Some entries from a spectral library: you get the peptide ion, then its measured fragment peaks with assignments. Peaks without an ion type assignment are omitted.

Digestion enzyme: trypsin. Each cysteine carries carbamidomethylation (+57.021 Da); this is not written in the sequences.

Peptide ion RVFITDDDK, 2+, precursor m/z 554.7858
<pre>
84.082:0.118 [immonium K-NH3]
88.040:0.014 [immonium D]
129.103:0.135 [y1-H2O]
130.087:0.115 [y1-NH3]
147.113:0.167 [y1]
244.129:0.024 [y2-H2O]
245.114:0.021 [y2-NH3]
256.178:0.012 [b2]
262.140:0.387 [y2]
377.167:0.091 [y3]
403.244:0.025 [b3]
488.332:0.024 [a4]
492.196:0.020 [y4]
516.330:0.070 [b4]
593.242:0.025 [y5]
617.377:0.020 [b5]
715.378:0.013 [b6-NH3]
732.404:0.139 [b6]
830.406:0.013 [b7-NH3]
847.431:0.227 [b7]
962.461:0.033 [b8]
1108.565:1.000 [precursor]
</pre>
Assignment confidence: 99%

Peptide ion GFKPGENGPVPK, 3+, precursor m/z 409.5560
<pre>
87.056:0.091 [immonium N]
102.055:0.034 [immonium E]
120.081:0.730 [immonium F]
127.087:0.036 [int PG-CO]
129.103:0.894 [y1-H2O]
130.087:0.078 [y1-NH3]
147.113:0.158 [y1]
155.082:0.033 [int PG]
177.102:0.660 [a2]
220.648:0.084 [y4(2+)]
226.156:0.224 [y2-H2O]
244.166:1.000 [y2]
343.234:0.042 [y3]
439.227:0.078 [y9-NH3(2+)]
440.286:0.094 [y4]
487.263:0.062 [b5]
497.313:0.135 [y5]
616.307:0.048 [b6]
779.403:0.048 [y8-H2O]
780.397:0.096 [y8-NH3]
877.448:0.031 [y9-NH3]
894.461:0.081 [y9]
1005.540:0.143 [y10-NH3]
1022.563:0.177 [y10]
</pre>
Assignment confidence: 99%